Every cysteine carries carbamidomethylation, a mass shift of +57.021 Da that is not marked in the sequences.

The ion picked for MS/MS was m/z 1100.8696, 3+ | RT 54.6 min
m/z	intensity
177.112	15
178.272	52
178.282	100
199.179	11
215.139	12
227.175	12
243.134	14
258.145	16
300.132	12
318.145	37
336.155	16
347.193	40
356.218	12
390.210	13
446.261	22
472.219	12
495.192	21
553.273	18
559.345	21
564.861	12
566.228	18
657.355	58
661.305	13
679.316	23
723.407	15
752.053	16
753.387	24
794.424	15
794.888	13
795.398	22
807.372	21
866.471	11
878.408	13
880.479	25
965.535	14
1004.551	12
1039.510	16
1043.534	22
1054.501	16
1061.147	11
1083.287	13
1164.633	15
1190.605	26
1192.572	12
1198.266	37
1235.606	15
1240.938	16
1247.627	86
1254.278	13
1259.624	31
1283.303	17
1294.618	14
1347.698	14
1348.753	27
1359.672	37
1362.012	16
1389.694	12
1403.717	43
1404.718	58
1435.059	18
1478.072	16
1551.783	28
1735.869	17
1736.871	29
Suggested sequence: AFM[Oxidation]EALQAGADISMIGQFGVGFYSAYLVAEK
ID confidence: fairly confident
PTMs: oxidation on M3 | Formula: C151H226N34O45S2 | Theoretical neutral mass: 3299.5883 Da | Mass error: -0.4 ppm | Bonds covered: 14 of 30 | Residues the ladder does not order: A1-E4, G9-I15, G16-F18, G19-V20, S24-Y26, A29-K31
What each peak is:
ion	m/z
y3	347.193
y4	446.261
y5	559.345
y8	880.479
y9	1043.534
y10	1190.605
y11	1247.627
y13	1403.717
y16	1735.869
b4	495.192
b5	566.228
b6	679.316
b7	807.372
b8	878.408
y2-H2O	258.145
y26-NH3++	1359.672
b6-H2O	661.305
y13 iso1	1404.718
y16 iso1	1736.871

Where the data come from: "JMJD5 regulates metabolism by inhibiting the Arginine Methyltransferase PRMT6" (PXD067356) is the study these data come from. The study's record names Homo sapiens and Mus musculus. Experimental condition: genotype: JMJD5 wild type. Proteolysis was carried out with trypsin. Instrument used: Orbitrap Fusion Lumos. Fragmentation used: HCD.